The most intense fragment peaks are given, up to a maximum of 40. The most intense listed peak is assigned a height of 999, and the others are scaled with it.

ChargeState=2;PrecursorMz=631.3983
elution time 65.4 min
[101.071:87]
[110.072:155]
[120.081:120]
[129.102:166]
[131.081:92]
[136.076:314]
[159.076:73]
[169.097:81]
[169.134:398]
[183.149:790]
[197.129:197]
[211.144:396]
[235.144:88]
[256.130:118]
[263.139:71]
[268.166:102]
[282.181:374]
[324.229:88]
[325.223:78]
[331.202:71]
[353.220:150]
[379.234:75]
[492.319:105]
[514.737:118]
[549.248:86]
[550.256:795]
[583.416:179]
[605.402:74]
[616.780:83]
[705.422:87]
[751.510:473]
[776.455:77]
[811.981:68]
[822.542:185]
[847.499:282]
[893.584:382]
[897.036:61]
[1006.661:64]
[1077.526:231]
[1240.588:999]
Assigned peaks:
ion	m/z
y8	822.54
y9	893.58
y10	1006.66
b2	169.10
b3	256.13
y1-H2O	129.10
Possible identities:
  PASLALAPAPLIK - 0.90
Modifications: none
Chemical formula: C60H104N14O15
Calculated monoisotopic mass: 1260.7806 Da
Species: Hermetia illucens
Order not fixed by the main ion series: P1-A2, L6-K13

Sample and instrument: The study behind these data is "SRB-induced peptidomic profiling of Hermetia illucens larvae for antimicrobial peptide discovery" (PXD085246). Organism(s): Hermetia illucens. Conditions of this sample: material: whole larvae; time: fifth-instar larvae, 24 h after challenge; treatment: untreated control; extract: 8 M urea lysate, ultrafiltration filtrate (peptides). The peptides were not produced by a protease digestion step. The measurements used Q Exactive HF-X as the mass spectrometer and HCD for fragmentation.